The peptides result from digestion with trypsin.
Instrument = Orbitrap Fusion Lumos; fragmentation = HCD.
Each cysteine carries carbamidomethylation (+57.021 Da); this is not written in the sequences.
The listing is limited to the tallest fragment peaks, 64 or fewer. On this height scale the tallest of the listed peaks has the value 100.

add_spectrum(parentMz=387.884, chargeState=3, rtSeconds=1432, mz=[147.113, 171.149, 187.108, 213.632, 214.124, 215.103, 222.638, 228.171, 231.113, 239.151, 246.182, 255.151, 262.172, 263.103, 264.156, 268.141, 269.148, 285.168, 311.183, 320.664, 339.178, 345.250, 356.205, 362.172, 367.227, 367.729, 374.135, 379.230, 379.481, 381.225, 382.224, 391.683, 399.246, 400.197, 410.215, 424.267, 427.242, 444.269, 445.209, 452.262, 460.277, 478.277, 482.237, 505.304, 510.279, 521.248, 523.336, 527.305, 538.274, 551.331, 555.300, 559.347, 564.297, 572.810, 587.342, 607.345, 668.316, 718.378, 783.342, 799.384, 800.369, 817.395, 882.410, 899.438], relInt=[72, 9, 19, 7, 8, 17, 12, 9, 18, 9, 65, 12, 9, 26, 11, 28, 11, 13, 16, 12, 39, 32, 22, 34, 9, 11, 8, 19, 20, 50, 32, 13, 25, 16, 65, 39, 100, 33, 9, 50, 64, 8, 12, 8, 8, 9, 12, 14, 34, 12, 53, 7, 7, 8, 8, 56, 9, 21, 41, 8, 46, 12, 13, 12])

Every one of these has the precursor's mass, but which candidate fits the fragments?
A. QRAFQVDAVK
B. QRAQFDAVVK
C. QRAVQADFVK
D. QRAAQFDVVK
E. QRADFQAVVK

QRAAQFDVVK (D).

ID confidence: 99%
Peak identities: 147.113 y1, 246.182 y2, 345.250 y3, 460.277 y4, 607.345 y5, 285.168 b2, 356.205 b3, 427.242 b4, 214.124 b4 2+, 555.300 b5, 817.395 b7, 228.171 y2-H2O, 718.378 y6-NH3, 268.141 b2-NH3, 339.178 b3-NH3, 410.215 b4-NH3, 538.274 b5-NH3, 269.148 b5-H2O 2+, 799.384 b7-H2O, 800.369 b7-NH3, 400.197 b7-H2O 2+, 899.438 b8-NH3, 399.246 a4, 527.305 a5, 187.108 internal-DV-CO, 215.103 internal-DV, 263.103 internal-FD, 362.172 internal-FDV